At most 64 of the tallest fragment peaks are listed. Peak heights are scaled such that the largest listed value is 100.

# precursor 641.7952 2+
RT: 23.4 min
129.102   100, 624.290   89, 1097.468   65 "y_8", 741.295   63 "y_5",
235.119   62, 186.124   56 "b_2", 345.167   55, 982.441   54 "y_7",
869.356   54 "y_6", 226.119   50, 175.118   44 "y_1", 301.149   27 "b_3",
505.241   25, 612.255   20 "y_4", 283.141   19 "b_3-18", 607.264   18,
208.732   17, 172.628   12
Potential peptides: {"GKDLQENYC[Carbamidomethyl]R": "99%"}
Modifications: carbamidomethylation on C9
Elemental formula: C52H83N17O19S
Calculated mass: 1281.5772 Da
Error: -1.0 ppm
Intensity explained: 48%
Bond coverage: 6 of 9
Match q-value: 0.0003
Organism: Homo sapiens
Measured neutral mass: 1281.576 Da
Order not fixed by the main ion series: G1-K2, N7-C9

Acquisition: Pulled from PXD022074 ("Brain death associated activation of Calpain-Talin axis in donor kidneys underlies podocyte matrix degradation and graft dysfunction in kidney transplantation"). The sample analysed here came from Homo sapiens. Sample conditions: run type: fraction series; material: kidney cortex biopsy, pooled; fraction: gel slice 09. The proteins underwent trypsin digestion. Instrument: Q Exactive HF.